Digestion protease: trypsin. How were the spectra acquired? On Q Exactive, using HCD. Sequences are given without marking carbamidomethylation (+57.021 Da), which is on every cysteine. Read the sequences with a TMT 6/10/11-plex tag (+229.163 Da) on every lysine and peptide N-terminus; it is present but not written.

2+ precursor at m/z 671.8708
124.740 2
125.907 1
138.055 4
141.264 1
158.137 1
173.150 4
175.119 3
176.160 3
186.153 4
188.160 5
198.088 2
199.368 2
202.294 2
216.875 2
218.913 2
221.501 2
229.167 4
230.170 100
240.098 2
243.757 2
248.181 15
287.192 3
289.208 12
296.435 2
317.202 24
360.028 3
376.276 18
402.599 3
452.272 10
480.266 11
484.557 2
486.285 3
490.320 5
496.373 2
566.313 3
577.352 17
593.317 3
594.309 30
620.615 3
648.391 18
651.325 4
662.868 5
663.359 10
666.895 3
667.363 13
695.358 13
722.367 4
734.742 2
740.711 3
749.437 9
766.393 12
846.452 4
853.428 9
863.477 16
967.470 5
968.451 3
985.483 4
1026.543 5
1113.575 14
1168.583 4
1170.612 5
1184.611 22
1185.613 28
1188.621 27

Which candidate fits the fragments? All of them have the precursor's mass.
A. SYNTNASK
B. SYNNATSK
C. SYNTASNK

C. Compare the matched b and y ions: 10 for A, 8 for B and 14 for C.

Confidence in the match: secure
Assigned peaks: 376.276 y1 +K | 490.320 y2 +N | 577.352 y3 +S | 648.391 y4 +A | 749.437 y5 +T | 863.477 y6 +N | 1026.543 y7 +Y | 317.202 b1 +S | 480.266 b2 +Y | 594.309 b3 +N | 695.358 b4 +T | 766.393 b5 +A | 853.428 b6 +S | 967.470 b7 +N | 846.452 y6-NH3 | 289.208 a1 | 452.272 a2 | 566.313 a3 | 667.363 a4 | 662.868 prec-H2O++ | 663.359 prec-NH3++ | 230.170 intact tag